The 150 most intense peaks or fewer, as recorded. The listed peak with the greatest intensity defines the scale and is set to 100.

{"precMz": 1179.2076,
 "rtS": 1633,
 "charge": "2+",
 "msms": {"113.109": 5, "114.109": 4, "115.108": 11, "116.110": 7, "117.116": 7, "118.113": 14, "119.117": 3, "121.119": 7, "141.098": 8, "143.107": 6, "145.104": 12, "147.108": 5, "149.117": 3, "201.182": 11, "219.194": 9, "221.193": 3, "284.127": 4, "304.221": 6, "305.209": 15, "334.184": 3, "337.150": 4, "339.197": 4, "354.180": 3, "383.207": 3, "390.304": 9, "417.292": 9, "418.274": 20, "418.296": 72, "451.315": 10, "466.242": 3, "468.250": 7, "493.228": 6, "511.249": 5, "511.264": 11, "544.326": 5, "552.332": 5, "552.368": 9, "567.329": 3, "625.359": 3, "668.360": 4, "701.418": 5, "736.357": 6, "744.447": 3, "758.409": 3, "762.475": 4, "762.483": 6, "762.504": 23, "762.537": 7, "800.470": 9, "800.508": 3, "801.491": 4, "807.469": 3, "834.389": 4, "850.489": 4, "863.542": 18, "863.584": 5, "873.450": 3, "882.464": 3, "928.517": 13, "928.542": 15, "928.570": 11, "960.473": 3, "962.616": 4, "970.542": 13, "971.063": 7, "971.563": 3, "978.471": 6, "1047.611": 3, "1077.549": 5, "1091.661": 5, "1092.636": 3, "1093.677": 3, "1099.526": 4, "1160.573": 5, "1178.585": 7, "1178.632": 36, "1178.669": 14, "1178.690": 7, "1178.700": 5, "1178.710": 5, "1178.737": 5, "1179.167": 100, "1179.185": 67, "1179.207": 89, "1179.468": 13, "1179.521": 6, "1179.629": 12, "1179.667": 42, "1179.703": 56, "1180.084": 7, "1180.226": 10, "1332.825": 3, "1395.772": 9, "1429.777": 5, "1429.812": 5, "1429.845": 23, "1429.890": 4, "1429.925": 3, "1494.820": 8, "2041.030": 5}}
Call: (itraq8)-LPGEVQPQLEVTPITK(itraq8)
Probability: 99%
Modifications: an iTRAQ 8-plex tag on the N-terminus and an iTRAQ 8-plex tag on K16 | Calculated mass: 2356.3827 Da | Explained intensity: 27% | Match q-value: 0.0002 | Order not fixed by the main ion series: P2-E4, Q8-L9, P13-I14
Peak assignments:
451.32: y1
552.37: y2
762.50: y4
863.54: y5
962.62: y6
1091.66: y7
1332.83: y9
1429.85: y10
970.54: y15++
418.30: b1
701.42: b4
800.47: b5
928.54: b6
1395.77: b10
1494.82: b11
390.30: a1
511.25: int. PGEVQ
668.36: int. PQLEVT
113.11: reporter
114.11: reporter
115.11: reporter
116.11: reporter
117.12: reporter
118.11: reporter
119.12: reporter
121.12: reporter

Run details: The sample was obtained from Arachis hypogaea. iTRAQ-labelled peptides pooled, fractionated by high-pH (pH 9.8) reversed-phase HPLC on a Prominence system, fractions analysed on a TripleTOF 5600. Sample conditions: run type: fraction series; material: shell; extract: high-pH reversed-phase peptide fraction; itraq channels: mixed treatment conditions. Proteolytic enzyme: trypsin. Data were collected on TripleTOF 5600.